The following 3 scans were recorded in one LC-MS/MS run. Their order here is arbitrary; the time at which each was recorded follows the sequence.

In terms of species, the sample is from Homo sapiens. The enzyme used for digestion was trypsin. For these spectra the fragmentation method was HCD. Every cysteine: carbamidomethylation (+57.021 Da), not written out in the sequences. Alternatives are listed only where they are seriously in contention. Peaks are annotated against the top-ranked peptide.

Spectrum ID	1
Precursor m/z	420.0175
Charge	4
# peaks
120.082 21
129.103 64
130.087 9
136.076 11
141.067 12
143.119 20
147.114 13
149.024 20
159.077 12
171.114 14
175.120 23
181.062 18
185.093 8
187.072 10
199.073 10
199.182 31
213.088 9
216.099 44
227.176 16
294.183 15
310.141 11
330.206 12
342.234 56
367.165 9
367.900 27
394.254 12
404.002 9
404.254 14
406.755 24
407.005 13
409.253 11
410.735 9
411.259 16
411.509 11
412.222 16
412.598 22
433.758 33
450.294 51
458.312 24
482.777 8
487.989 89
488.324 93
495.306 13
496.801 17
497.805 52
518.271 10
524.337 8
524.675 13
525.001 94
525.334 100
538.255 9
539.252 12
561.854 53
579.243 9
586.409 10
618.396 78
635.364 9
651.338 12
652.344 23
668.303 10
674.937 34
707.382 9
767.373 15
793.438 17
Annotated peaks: 175.120 -> y1 +R | 433.758 -> y6^2 | 497.805 -> y7^2 +K | 561.854 -> y8^2 +K | 618.396 -> y9^2 +L | 412.598 -> y9^3 | 674.937 -> y10^2 +L | 450.294 -> y10^3 | 487.989 -> y11^3 +I | 216.099 -> b2 +SQ | 199.073 -> b2-NH3 | 136.076 -> imm Y | 488.324 -> y11^3 M+1
Best match: SQILLKKYLMKRR
Assignment confidence: 99%
RT: 39.3 min

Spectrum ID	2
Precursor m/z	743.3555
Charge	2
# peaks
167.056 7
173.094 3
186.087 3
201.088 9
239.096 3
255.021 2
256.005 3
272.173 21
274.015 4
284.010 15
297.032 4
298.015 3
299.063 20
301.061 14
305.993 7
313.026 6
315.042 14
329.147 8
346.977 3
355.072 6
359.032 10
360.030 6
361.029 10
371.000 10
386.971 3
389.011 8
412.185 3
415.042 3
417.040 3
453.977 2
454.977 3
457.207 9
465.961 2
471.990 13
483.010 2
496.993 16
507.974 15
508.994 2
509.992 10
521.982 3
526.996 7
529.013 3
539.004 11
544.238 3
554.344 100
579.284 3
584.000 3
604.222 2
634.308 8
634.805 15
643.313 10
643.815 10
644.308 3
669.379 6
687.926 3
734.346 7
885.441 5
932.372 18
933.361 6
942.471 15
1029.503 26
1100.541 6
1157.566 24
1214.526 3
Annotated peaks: 272.173 -> y2 +PR | 554.344 -> y5 +PGK | 669.379 -> y6 +D | 885.441 -> y8 +SQ[Deamidated] | 942.471 -> y9 +G | 1029.503 -> y10 +S | 1100.541 -> y11 +A | 1157.566 -> y12 +G | 579.284 -> y12^2 | 643.313 -> y13^2 +Q | 201.088 -> b2 +AE | 329.147 -> b3 +Q | 457.207 -> b5 +GA | 544.238 -> b6 +S | 932.372 -> b10 | 1214.526 -> b13 +PGK | 634.308 -> y13-H2O^2 | 634.805 -> y13-NH3^2 | 173.094 -> a2 | 734.346 -> p-H2O^2 | 186.087 -> int. QG | 643.815 -> y13^2 M+1
Best match: AEQGASGSQ[Deamidated]DPGKPR
Assignment confidence: 99%
RT: 26.0 min

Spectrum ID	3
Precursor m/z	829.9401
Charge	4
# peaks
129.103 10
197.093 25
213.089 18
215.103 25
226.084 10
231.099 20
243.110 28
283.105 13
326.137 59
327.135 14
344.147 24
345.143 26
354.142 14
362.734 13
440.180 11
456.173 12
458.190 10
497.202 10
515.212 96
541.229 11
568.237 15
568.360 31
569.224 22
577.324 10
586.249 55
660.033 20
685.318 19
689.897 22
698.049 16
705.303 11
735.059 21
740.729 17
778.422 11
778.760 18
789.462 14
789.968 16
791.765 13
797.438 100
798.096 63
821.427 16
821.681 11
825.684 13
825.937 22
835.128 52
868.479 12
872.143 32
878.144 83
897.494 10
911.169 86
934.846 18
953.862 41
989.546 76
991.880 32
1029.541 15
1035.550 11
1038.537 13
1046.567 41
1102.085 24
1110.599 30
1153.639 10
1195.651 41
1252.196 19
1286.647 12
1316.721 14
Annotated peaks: 1153.639 -> y12 | 577.324 -> y12^2 | 689.897 -> y14^2 +PK | 789.462 -> y16^2 +KA | 897.494 -> y18^2 +TD | 989.546 -> y20^2 +PS | 660.033 -> y20^3 | 1046.567 -> y21^2 +N | 698.049 -> y21^3 | 1110.599 -> y22^2 +Q | 740.729 -> y22^3 | 778.422 -> y23^3 +I | 1195.651 -> y24^2 +G | 797.438 -> y24^3 | 1252.196 -> y25^2 +L | 835.128 -> y25^3 | 1316.721 -> y26^2 +E | 878.144 -> y26^3 | 911.169 -> y27^3 +V | 934.846 -> y28^3 +A | 953.862 -> y29^3 +G | 991.880 -> y30^3 +N | 215.103 -> b2 +[Acetyl]-AT | 344.147 -> b3 +E | 458.190 -> b4 +N | 515.212 -> b5 +G | 586.249 -> b6 +A | 685.318 -> b7 +V | 1038.537 -> b31^3 | 129.103 -> y1-H2O | 1102.085 -> y22-NH3^2 | 197.093 -> b2-H2O | 326.137 -> b3-H2O | 440.180 -> b4-H2O | 497.202 -> b5-H2O | 568.237 -> b6-H2O | 569.224 -> b6-NH3 | 825.684 -> p-NH3^4 | 213.089 -> int. TE-H2O | 231.099 -> int. TE | 243.110 -> int. QN | 327.135 -> int. TEN-H2O | 345.143 -> int. TEN | 778.760 -> y23^3 M+1 | 789.968 -> y16^2 M+1 | 825.937 -> p-NH3^4 M+1
Best match: [Acetyl]-ATENGAVELGIQNPSTDKAPKGPTGERPLAAGK
Assignment confidence: 99%
RT: 42.4 min